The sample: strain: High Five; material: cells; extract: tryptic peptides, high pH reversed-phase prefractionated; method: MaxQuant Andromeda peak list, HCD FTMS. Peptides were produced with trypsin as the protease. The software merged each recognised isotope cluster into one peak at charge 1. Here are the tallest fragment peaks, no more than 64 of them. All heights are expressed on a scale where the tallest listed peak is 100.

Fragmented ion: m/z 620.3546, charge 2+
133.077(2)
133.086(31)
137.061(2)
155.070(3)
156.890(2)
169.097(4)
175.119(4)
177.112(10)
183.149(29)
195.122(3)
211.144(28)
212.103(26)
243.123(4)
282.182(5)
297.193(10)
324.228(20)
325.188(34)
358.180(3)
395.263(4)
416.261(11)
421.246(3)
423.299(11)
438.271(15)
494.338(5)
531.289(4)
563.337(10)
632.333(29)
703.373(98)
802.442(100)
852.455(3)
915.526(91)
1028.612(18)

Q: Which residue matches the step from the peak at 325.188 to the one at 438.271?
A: For a gap of 113.083, the match is leucine or isoleucine (L/I), with residue mass 113.084.

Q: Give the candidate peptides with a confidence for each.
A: (carb)-APILVATDVAAR (0.85) / none of these (0.15)

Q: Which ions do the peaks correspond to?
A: y8 802.44, y7 703.37, y9 915.53, b3 325.19, y6 632.33, internal PI-CO 183.15, internal PI 211.14, b2 212.10, internal PIL 324.23, y10 1028.61, b4 438.27, internal PILV 423.30, y4 416.26, a3 297.19, y11^2 563.34, y5 531.29, y1 175.12

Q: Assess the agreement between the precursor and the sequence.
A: The error is -2.9 ppm relative to the theoretical m/z of 620.3564.